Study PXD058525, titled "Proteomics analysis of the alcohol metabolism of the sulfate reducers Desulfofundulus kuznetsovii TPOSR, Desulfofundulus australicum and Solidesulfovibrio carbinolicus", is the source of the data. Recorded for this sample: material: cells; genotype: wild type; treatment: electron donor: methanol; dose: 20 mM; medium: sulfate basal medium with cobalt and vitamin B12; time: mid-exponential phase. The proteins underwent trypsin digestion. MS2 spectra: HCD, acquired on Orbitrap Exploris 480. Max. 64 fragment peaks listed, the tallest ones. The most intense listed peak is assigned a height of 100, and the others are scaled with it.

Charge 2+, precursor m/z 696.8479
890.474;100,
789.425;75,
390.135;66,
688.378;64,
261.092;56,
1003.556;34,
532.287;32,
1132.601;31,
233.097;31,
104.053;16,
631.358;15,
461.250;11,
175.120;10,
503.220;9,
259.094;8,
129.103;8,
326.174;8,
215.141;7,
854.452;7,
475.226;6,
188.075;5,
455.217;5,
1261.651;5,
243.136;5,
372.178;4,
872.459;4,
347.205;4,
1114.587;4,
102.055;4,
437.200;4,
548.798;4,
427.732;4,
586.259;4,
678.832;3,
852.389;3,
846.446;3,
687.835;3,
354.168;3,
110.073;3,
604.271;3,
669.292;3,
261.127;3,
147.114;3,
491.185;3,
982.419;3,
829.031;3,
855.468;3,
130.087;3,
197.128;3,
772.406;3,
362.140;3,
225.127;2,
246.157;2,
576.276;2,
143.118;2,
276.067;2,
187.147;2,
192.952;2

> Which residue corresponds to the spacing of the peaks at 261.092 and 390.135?
The observed gap, 129.043, agrees with the residue mass of glutamate (E), 129.043.

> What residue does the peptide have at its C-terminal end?
Arginine, R.

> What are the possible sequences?
MEELTTGVANTAR (0.99)

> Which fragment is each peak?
[(102.055, "imm(E)"), (104.053, "imm(M)"), (175.120, "y1"), (187.147, "internal LT-CO"), (197.128, "internal LT-H2O"), (215.141, "internal LT"), (225.127, "internal EL-H2O"), (233.097, "a2"), (243.136, "internal EL"), (246.157, "y2"), (259.094, "internal EE"), (261.092, "b2"), (347.205, "y3"), (354.168, "internal EEL-H2O"), (362.140, "a3"), (372.178, "internal EEL"), (390.135, "b3"), (461.250, "y4"), (475.226, "a4"), (503.220, "b4"), (532.287, "y5"), (576.276, "a5"), (586.259, "b5-H2O"), (604.271, "b5"), (631.358, "y6"), (687.835, "precursor-H2O^2+"), (688.378, "y7"), (772.406, "y8-NH3"), (789.425, "y8"), (872.459, "y9-H2O"), (890.474, "y9"), (1003.556, "y10"), (1114.587, "y11-H2O"), (1132.601, "y11"), (1261.651, "y12")]

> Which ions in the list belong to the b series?
b2, b3, b4 and b5.

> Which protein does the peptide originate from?
Chemotaxis protein (C3Y92_04050, A0A4P6HIS8, Solidesulfovibrio carbinolicus), residues 413 to 425.

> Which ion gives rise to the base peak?
m/z 890.474 = y9; the last 9 residues (TTGVANTAR), charge 1+.

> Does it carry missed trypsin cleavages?
The peptide contains none.